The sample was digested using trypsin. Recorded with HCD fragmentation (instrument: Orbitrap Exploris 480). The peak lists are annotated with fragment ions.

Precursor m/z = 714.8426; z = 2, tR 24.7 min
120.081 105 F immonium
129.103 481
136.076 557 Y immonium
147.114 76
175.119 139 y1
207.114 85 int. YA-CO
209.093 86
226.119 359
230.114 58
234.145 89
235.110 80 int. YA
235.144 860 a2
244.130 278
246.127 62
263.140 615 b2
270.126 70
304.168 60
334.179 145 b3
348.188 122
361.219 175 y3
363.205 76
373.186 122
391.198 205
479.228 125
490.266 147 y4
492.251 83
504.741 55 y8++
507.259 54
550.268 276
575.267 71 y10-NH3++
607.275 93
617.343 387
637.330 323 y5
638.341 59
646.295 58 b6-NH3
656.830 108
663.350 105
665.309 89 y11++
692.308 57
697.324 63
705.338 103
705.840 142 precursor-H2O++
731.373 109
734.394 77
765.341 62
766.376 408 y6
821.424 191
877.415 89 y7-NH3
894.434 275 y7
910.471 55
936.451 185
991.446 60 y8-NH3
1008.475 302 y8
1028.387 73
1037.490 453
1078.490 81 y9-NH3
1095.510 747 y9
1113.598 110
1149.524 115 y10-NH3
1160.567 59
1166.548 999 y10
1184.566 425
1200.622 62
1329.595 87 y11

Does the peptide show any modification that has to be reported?
No, none to report.

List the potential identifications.
VYASNQEFESVR
Estimated confidence: confident